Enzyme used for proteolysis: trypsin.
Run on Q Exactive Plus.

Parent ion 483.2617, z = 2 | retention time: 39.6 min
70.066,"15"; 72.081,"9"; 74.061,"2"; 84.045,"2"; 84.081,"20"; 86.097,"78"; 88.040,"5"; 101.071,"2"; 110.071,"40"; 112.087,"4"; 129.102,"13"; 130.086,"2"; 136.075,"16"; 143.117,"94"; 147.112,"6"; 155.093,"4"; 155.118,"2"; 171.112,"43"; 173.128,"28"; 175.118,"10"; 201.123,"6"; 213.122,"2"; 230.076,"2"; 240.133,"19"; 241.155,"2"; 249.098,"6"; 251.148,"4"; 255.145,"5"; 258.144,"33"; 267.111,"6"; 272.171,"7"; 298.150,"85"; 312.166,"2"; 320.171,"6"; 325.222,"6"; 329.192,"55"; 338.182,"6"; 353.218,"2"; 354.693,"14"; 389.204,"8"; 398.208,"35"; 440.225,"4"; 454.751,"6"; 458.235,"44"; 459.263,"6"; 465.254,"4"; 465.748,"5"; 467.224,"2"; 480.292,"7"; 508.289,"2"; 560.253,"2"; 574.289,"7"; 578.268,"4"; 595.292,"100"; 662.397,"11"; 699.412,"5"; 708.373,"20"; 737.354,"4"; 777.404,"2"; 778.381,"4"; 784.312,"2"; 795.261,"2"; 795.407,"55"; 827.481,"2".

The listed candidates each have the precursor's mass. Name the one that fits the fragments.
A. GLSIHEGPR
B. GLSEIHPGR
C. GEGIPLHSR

The answer is A. Matched b and y ion counts: 14 for A, 9 for B and 2 for C.

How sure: almost certain
Explained peaks: y(5) at 595.292, a(2) at 143.117, y(5)(2+) at 298.150, L/I immonium at 86.097, y(7) at 795.407, y(3) at 329.192, y(4) at 458.235, b(2) at 171.112, H immonium at 110.071, y(7)(2+) at 398.208, b(3) at 258.144, int(LS-28) at 173.128, y(6) at 708.373, b(3)-18 at 240.133, P immonium at 70.066, y(6)(2+) at 354.693, y(1) at 175.118, y(7)-18(2+) at 389.204, a(5) at 480.292, y(2) at 272.171, int(LS) at 201.123, y(8)(2+) at 454.751, int(SIH-18) at 320.171, int(SIH) at 338.182, y(2)-17 at 255.145, y(7)-17 at 778.381, y(4)-18 at 440.225, R-17 immonium at 112.087, y(5)-17 at 578.268, int(IH) at 251.148, int(SIHE) at 467.224, b(5) at 508.289, y(7)-18 at 777.404, b(4)-18 at 353.218, E-18 immonium at 84.045, y(3)-17 at 312.166